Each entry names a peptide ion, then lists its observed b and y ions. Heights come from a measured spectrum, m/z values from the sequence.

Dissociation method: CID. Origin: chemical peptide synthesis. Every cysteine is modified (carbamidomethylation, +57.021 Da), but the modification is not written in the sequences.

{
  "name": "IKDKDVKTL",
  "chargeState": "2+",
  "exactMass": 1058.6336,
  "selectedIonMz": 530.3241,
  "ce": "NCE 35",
  "mz_array": [230.660, 233.150, 242.186, 243.158, 288.174, 350.205, 352.221, 357.213, 361.245, 414.253, 460.313, 464.777, 473.782, 485.308, 575.340, 600.335, 699.404, 703.435, 818.462, 827.499, 928.546, 946.557],
  "intensity_array": [50, 4597, 1850, 261, 40, 36, 200, 1853, 1975, 5981, 6977, 9999, 9608, 2741, 1836, 4926, 3996, 2356, 9315, 9086, 237, 306],
  "annotation": ["y4^2", "y2", "b2", "b4^2", "y5^2", "b6^2", "y6^2", "b3", "y3", "b7^2", "y4", "b8^2", "y8^2", "b4", "y5", "b5", "b6", "y6", "y7", "b7", "b8", "y8"]
}

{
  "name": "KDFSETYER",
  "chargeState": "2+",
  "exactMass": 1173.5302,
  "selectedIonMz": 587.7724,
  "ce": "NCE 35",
  "mz_array": [175.119, 239.618, 244.129, 304.140, 304.162, 349.161, 391.198, 466.211, 467.225, 478.230, 523.725, 568.273, 607.272, 697.315, 708.320, 784.347, 871.383, 931.416, 1000.426, 1046.443],
  "intensity_array": [513, 17, 740, 304, 304, 12, 662, 129, 761, 196, 104, 2627, 469, 1452, 180, 3103, 146, 6640, 1042, 9999],
  "annotation": ["y1", "b4^2", "b2", "b5^2", "y2", "y5^2", "b3", "y7^2", "y3", "b4", "y8^2", "y4", "b5", "y5", "b6", "y6", "b7", "y7", "b8", "y8"]
}

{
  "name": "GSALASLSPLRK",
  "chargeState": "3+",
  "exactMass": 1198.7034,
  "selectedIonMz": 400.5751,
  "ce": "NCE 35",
  "mz_array": [145.061, 147.113, 152.111, 208.653, 216.098, 257.179, 303.214, 329.182, 357.237, 400.753, 416.298, 436.272, 487.251, 492.814, 513.351, 527.306, 528.332, 571.848, 600.335, 600.383, 687.367, 713.467, 800.499],
  "intensity_array": [1016, 46, 6, 8, 418, 824, 44, 980, 286, 68, 54, 7489, 67, 4274, 768, 101, 9999, 95, 509, 509, 59, 9, 10],
  "annotation": ["b2", "y1", "y2^2", "y3^2", "b3", "y4^2", "y2", "b4", "y6^2", "y7^2", "y3", "y8^2", "b6", "y9^2", "y4", "b11^2", "y10^2", "y11^2", "b7", "y5", "b8", "y6", "y7"]
}

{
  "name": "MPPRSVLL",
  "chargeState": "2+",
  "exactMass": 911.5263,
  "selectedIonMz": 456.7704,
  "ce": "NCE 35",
  "mz_array": [132.102, 229.101, 245.186, 285.147, 294.197, 326.153, 334.681, 342.724, 344.254, 391.223, 391.250, 431.286, 482.254, 569.286, 587.388, 668.355, 684.440, 781.439, 781.493],
  "intensity_array": [286, 1354, 1018, 54, 6, 1335, 337, 1490, 596, 9999, 9999, 146, 126, 72, 157, 1571, 6479, 5063, 5063],
  "annotation": ["y1", "b2", "y2", "b5^2", "y5^2", "b3", "b6^2", "y6^2", "y3", "b7^2", "y7^2", "y4", "b4", "b5", "y5", "b6", "y6", "b7", "y7"]
}

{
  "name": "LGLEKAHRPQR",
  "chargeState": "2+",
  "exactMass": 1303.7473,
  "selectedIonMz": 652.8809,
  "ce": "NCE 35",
  "mz_array": [271.171, 284.197, 303.178, 347.199, 375.219, 400.230, 413.239, 446.765, 453.269, 501.796, 511.286, 541.334, 556.331, 565.825, 567.828, 596.339, 612.372, 693.390, 749.430, 764.427, 892.522, 905.532, 1002.584, 1021.565, 1130.643],
  "intensity_array": [100, 479, 135, 363, 60, 6708, 834, 9999, 46, 396, 1052, 562, 1080, 1223, 482, 847, 1894, 1312, 1551, 1221, 415, 5776, 138, 182, 3425],
  "annotation": ["b5^2", "b3", "y2", "y5^2", "b7^2", "y3", "b4", "y7^2", "b8^2", "b9^2", "y8^2", "b5", "y4", "b10^2", "y9^2", "y10^2", "b6", "y5", "b7", "y6", "y7", "b8", "b9", "y8", "b10"]
}

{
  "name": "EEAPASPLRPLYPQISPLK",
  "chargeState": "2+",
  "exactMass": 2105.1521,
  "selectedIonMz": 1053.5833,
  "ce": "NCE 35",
  "mz_array": [330.130, 357.250, 427.182, 444.282, 476.248, 498.219, 524.775, 557.366, 581.317, 585.251, 656.393, 662.848, 685.424, 711.375, 761.461, 775.404, 782.477, 795.388, 804.977, 831.946, 840.496, 875.462, 889.022, 923.989, 924.541, 945.540, 951.489, 980.531, 1048.542, 1058.625, 1155.677, 1161.626, 1311.778, 1324.690, 1421.742, 1424.862, 1521.915, 1549.801, 1608.947, 1662.885, 1679.984, 1749.917, 1777.037, 1846.970, 1848.074, 1960.054, 1977.117],
  "intensity_array": [57, 1898, 129, 1538, 10, 57, 73, 540, 31, 198, 112, 41, 134, 117, 792, 266, 4821, 318, 655, 169, 57, 357, 3906, 199, 9999, 945, 1498, 637, 8, 50, 1590, 1000, 356, 5488, 423, 73, 1288, 1028, 200, 2387, 108, 2678, 113, 13, 21, 168, 10],
  "annotation": ["b3", "y3", "b4", "y4", "b9^2", "b5", "b10^2", "y5", "b11^2", "b6", "y11^2", "b12^2", "y6", "b13^2", "y13^2", "b14^2", "y7", "b8", "y14^2", "b15^2", "y15^2", "b16^2", "y16^2", "b17^2", "y17^2", "y8", "b9", "b18^2", "b10", "y9", "y10", "b11", "y11", "b12", "b13", "y12", "y13", "b14", "y14", "b15", "y15", "b16", "y16", "b17", "y17", "b18", "y18"]
}